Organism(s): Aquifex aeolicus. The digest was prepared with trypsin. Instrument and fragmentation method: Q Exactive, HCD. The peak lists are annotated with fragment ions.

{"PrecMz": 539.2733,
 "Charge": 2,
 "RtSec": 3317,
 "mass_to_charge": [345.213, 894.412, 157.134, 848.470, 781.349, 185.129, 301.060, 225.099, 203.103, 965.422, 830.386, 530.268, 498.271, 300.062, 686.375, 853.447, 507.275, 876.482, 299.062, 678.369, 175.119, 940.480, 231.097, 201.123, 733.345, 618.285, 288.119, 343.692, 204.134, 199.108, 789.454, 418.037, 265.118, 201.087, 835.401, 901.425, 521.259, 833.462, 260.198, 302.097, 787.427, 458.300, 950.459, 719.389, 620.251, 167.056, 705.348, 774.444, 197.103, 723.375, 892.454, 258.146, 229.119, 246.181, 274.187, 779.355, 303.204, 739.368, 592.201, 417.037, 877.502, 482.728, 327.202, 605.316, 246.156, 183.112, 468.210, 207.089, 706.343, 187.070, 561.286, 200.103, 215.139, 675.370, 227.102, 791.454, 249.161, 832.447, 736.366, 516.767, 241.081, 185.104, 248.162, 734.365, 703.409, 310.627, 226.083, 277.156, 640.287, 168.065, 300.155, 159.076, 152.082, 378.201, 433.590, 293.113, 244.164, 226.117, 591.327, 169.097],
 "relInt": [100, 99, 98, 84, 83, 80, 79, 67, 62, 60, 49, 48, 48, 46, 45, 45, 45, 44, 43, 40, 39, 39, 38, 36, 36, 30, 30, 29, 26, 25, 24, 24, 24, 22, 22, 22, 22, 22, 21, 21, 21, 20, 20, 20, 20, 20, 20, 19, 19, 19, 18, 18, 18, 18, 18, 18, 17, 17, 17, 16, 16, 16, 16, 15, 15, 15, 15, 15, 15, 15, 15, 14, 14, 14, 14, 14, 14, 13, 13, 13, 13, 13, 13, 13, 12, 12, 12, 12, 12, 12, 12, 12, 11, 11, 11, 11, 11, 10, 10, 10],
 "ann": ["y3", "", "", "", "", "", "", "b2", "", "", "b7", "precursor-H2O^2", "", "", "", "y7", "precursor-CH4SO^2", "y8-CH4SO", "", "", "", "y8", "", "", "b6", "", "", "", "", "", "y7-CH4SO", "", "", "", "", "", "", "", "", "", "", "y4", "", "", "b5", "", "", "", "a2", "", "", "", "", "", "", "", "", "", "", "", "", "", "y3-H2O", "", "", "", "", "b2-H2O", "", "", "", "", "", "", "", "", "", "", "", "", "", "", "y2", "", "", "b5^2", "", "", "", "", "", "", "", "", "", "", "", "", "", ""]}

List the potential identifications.
HSTFM[Oxidation]LPTK
Confidence in the match: 0.99
Likely also present: TEGISTTELK (2+), giving 231.097: b2; 260.198: y2; 288.119: b3; 678.369: y6; 791.454: y7; 848.470: y8